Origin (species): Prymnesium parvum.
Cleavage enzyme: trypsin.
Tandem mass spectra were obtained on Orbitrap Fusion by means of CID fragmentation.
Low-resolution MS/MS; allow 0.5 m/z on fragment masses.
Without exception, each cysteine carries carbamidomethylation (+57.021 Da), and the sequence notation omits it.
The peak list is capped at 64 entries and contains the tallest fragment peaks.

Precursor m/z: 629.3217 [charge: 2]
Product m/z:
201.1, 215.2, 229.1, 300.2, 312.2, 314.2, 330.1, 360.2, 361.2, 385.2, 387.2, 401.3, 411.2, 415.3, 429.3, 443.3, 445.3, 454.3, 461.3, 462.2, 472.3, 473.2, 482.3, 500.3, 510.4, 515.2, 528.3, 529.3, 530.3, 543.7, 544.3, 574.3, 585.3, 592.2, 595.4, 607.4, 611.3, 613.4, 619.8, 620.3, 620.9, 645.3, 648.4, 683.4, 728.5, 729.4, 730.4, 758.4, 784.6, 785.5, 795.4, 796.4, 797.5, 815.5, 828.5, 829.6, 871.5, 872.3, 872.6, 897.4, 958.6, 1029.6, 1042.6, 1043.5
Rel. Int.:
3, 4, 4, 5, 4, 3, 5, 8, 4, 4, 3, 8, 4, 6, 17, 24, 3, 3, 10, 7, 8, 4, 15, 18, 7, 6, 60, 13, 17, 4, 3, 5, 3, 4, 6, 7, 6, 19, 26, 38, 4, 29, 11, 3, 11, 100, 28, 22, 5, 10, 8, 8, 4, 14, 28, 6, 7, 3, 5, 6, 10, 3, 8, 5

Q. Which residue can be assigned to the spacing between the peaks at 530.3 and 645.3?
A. Here the gap is 115.0, a match for aspartate (D) with its residue mass of 115.0.

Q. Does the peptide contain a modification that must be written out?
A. The answer is no.

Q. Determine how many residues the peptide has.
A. 12 residues in total.

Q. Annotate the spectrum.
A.
443.3,y4
530.3,y5
645.3,y6
758.4,y7
871.5,y8
958.6,y9
1029.6,y10
229.1,b2
300.2,b3
387.2,b4
500.3,b5
613.4,b6
728.5,b7
815.5,b8
482.3,b5-H2O
595.4,b6-H2O
201.1,a2
472.3,a5
620.3,parent-H2O(2+)
872.3,y8 13C

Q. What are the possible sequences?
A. DLASLLDSPGNR (0.99)

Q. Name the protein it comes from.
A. Nucleoporin Nup133/Nup155-like C-terminal domain-containing protein (AB1Y20_014887, A0AB34JWT0), residues 450 to 461.

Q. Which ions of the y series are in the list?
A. y4, y5, y6, y7, y8, y9 and y10.